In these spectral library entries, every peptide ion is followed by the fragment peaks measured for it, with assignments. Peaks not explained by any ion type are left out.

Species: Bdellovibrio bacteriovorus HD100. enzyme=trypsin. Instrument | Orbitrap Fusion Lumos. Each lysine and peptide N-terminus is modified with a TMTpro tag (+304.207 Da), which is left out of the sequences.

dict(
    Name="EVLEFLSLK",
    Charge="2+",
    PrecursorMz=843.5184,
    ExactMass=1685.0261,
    moz=[305.214, 406.261, 434.256, 451.319, 533.324, 646.408, 651.434, 764.518, 775.445, 911.590, 922.518],
    intensity=[43, 26, 94, 100, 43, 48, 71, 35, 58, 28, 66],
    label=["intact tag", "a1", "b1", "y1", "b2", "b3", "y3", "y4", "b4", "y5", "b5"]
)
Reliability: fairly high, 90%
Alternatives: EVIEFLSLK - very low, 5%

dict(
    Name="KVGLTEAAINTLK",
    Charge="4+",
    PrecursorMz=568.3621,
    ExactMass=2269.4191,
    moz=[216.097, 228.133, 305.213, 369.261, 381.243, 418.795, 447.304, 451.318, 503.847, 545.365, 554.371, 564.401, 618.891, 654.410, 665.450, 689.928, 746.470, 761.479, 762.466, 779.492, 803.490, 1146.672],
    intensity=[4, 3, 4, 6, 4, 6, 10, 82, 20, 12, 17, 36, 72, 89, 13, 100, 11, 6, 7, 12, 5, 3],
    label=["internal NT", "internal IN", "intact tag", "b1(2+)", "y4-H2O(2+)", "b2(2+)", "b3(2+)", "y1", "b4(2+)", "b5-H2O(2+)", "b5(2+)", "y2", "b6(2+)", "b7(2+)", "y3", "b8(2+)", "b9(2+)", "y4-H2O", "y4-NH3", "y4", "b10(2+)", "y8-NH3"]
)
Reliability: high, 99%

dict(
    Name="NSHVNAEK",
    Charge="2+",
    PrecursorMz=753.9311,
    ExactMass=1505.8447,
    moz=[305.214, 391.263, 419.259, 451.321, 506.291, 580.363, 615.356, 643.347, 651.402, 714.424, 742.417, 744.926, 745.419, 765.444, 856.465, 864.511, 927.488, 1001.576, 1056.544, 1088.612],
    intensity=[20, 17, 25, 54, 43, 38, 36, 100, 21, 28, 91, 21, 47, 89, 52, 41, 35, 21, 61, 21],
    label=["intact tag", "a1", "b1", "y1", "b2", "y2", "a3", "b3", "y3", "a4", "b4", "parent-H2O(2+)", "parent-NH3(2+)", "y4", "b5", "y5", "b6", "y6", "b7", "y7"]
)
Reliability: high, 99%

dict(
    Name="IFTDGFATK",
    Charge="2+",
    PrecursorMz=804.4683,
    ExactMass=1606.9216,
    moz=[305.213, 390.303, 418.298, 451.319, 552.368, 565.365, 781.440, 827.492, 925.502, 942.521, 1043.574, 1190.637],
    intensity=[49, 54, 100, 50, 26, 43, 90, 86, 40, 37, 26, 43],
    label=["intact tag", "a1", "b1", "y1", "y2", "b2", "b4", "y5", "y6-NH3", "y6", "y7", "y8"]
)
Reliability: high, 99%

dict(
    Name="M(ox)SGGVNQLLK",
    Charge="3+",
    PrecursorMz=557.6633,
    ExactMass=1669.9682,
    moz=[243.108, 305.214, 451.319, 452.249, 564.403, 589.324, 596.300, 653.323, 677.487, 688.396, 724.394, 752.392, 866.433],
    intensity=[13, 16, 88, 12, 100, 16, 14, 69, 22, 12, 13, 38, 13],
    label=["internal NQ", "intact tag", "y1", "b1", "y2", "b4-CH4SO", "b3", "b4", "y3", "b5-CH4SO", "a5", "b5", "b6"]
)
Reliability: high, 99%

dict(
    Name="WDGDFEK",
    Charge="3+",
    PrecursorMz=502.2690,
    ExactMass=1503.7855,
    moz=[120.081, 226.164, 249.123, 277.118, 281.679, 305.214, 451.319, 463.297, 491.293, 562.351, 580.362, 606.319, 663.341, 727.427, 760.357, 778.367, 897.446, 925.433],
    intensity=[74, 5, 7, 5, 9, 13, 98, 9, 19, 19, 53, 21, 17, 8, 5, 100, 5, 7],
    label=["immonium F", "y1(2+)", "internal FE-CO", "internal FE", "y2-H2O(2+)", "intact tag", "y1", "a1", "b1", "y2-H2O", "y2", "b2", "b3", "y3", "b4-H2O", "b4", "a5", "b5"]
)
Reliability: high, 99%